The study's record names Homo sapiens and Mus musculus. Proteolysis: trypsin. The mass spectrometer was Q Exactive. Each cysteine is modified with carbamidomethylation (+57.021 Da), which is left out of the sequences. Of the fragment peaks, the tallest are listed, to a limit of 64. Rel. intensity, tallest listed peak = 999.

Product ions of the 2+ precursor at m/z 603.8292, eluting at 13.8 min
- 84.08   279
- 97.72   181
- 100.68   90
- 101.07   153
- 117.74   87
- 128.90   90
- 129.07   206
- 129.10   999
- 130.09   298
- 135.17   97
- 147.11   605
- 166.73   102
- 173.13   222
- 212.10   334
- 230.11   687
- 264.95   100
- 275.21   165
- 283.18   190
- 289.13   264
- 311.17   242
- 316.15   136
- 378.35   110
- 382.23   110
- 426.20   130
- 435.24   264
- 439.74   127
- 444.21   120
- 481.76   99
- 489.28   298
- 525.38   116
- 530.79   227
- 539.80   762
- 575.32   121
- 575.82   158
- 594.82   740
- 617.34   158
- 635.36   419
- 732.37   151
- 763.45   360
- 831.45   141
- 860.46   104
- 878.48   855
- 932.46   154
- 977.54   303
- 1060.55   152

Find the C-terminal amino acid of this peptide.
Lysine, symbol K.

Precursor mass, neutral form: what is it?
In daltons, 1205.644, from (m/z − 1.00728) × 2.

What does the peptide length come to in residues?
The peptide is 11 residues long.

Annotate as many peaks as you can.
K-17 immonium 84.08
a2 101.07
b2 129.07
y1-18 129.10
y1-17 130.09
y1 147.11
b3-18 212.10
b3 230.11
y2 275.21
internal-CK 289.13
b4-18 311.17
internal-TVD 316.15
y6^2 382.23
b5-18 426.20
y3 435.24
y7^2 439.74
b5 444.21
y8^2 489.28
y9-18^2 530.79
y9^2 539.80
y10^2 575.32
y10^2 M+1 575.82
precursor-18^2 594.82
y5-18 617.34
y5 635.36
y6 763.45
y7-18 860.46
y7 878.48
b9 932.46
y8 977.54
b10 1060.55

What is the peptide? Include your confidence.
GATVDKTVCKK 0.99

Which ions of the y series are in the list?
y1, y2, y3, y5, y6, y7, y8, y9 and y10.

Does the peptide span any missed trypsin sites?
Uncut after K6 and K10; total 2.